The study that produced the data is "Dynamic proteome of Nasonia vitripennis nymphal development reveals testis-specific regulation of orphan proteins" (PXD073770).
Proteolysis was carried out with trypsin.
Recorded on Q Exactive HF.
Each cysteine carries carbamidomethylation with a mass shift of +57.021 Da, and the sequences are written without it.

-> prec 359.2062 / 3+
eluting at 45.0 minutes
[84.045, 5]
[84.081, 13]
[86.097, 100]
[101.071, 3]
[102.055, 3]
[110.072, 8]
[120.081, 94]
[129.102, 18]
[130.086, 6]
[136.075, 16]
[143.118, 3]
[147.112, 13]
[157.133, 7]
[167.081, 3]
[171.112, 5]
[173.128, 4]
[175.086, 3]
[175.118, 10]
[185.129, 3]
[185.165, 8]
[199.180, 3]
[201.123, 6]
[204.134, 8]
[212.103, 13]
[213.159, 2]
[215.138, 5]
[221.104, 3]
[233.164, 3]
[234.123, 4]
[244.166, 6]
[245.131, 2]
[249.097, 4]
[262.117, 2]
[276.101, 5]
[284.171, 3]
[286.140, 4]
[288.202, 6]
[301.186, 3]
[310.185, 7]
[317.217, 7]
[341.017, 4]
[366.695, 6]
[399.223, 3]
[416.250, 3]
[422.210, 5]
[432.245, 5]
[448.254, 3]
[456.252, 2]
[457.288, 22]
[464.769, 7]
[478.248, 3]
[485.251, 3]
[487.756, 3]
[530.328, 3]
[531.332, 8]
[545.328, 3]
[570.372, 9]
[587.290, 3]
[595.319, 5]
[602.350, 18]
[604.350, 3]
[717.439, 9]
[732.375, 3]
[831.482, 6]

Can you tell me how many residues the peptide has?
The peptide is 9 residues long.

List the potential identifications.
FPNFIGRPK
Certainty: 98%

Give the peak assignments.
{"147.112": "y1+ +K", "244.166": "y2+ +P", "457.288": "y4+ +GR", "570.372": "y5+ +I", "717.439": "y6+ +F", "831.482": "y7+ +N", "416.250": "y7++", "464.769": "y8++ +P", "310.185": "y8+++", "245.131": "b2+ +FP", "129.102": "y1-H2O+", "130.086": "y1-NH3+", "456.252": "b8-H2O++", "143.118": "int(IG-CO)", "171.112": "int(IG)", "212.103": "int(PN)", "234.123": "int(NF-CO)", "262.117": "int(NF)", "84.081": "imm K-NH3", "86.097": "imm L/I", "120.081": "imm F"}